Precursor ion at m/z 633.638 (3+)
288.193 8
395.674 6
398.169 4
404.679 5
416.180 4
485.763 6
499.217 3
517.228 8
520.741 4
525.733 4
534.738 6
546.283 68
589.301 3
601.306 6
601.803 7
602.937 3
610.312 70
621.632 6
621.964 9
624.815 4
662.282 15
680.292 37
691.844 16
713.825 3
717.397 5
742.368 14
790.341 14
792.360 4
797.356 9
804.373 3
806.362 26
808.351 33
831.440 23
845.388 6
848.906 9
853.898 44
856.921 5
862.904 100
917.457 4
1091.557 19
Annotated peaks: none
Proposed peptides: unidentified
Precursor neutral mass: 1897.892 Da

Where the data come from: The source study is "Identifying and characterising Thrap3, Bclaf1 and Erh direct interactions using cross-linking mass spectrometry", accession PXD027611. The analysed material came from Mus musculus. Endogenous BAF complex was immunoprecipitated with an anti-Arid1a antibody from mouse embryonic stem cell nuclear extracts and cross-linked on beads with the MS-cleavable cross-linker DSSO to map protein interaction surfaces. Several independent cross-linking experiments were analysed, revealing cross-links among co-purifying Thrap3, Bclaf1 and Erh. Digested with trypsin. Peptides were fragmented with CID and the spectra were recorded on Orbitrap Fusion Lumos.